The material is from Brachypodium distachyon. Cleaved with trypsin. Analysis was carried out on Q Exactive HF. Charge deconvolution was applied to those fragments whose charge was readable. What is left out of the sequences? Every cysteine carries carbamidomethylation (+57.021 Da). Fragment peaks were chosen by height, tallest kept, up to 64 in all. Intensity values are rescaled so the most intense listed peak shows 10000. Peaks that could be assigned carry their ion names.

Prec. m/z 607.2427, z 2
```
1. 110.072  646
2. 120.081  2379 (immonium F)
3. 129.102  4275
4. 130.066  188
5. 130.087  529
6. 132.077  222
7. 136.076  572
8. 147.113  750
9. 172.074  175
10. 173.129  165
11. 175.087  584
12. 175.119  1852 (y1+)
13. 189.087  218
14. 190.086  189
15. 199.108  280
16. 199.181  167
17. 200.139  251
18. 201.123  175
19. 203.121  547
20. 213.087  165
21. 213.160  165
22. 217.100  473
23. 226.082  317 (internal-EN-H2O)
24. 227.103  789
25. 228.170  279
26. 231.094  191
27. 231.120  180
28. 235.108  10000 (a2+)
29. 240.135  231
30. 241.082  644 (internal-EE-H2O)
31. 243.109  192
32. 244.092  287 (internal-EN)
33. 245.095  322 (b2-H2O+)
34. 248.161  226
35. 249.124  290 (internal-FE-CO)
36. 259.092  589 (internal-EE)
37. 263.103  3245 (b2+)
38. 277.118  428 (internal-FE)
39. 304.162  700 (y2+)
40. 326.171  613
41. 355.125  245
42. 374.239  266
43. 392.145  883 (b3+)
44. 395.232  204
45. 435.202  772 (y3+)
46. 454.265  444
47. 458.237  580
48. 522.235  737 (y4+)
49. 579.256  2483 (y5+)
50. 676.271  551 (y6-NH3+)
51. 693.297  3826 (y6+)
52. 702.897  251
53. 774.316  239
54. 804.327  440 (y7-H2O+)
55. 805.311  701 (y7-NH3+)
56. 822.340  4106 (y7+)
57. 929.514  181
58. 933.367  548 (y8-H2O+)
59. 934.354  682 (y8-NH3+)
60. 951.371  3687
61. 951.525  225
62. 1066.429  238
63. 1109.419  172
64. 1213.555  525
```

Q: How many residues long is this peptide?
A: 10 residues long.

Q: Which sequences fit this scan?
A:
* DFEENGSMER (99%)

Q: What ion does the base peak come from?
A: The signal at m/z 235.108 is annotated a2+: the first 2 residues (DF), charge 1+, minus CO.